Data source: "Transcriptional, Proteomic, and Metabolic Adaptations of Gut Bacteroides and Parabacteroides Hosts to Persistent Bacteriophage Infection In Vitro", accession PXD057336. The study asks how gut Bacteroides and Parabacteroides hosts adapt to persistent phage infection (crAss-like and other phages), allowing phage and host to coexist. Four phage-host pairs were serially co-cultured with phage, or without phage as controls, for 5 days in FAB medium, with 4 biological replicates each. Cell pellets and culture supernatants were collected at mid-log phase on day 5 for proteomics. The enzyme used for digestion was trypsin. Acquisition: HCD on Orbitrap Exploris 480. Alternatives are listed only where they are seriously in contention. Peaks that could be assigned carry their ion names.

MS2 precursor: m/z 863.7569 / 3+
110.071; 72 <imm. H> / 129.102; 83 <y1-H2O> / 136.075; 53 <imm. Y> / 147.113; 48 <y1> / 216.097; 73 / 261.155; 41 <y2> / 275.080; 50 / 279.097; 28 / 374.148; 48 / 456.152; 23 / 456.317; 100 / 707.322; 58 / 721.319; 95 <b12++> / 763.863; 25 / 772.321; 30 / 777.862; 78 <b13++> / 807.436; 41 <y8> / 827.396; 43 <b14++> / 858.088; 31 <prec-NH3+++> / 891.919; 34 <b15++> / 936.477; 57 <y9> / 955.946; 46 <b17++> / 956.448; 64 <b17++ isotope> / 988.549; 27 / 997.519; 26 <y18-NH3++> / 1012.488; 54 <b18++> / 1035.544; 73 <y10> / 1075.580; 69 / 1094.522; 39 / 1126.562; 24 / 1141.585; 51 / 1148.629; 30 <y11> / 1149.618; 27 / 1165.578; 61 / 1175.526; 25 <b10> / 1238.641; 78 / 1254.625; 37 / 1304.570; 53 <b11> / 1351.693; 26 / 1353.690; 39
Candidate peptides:
* YEDGNRTPLEEHLVEGALYAANK - 90%
Mods: none
Chemical formula: C113H173N31O39
Precursor error: -0.7 ppm
Matched intensity: 53%
Bond coverage: 10 of 22
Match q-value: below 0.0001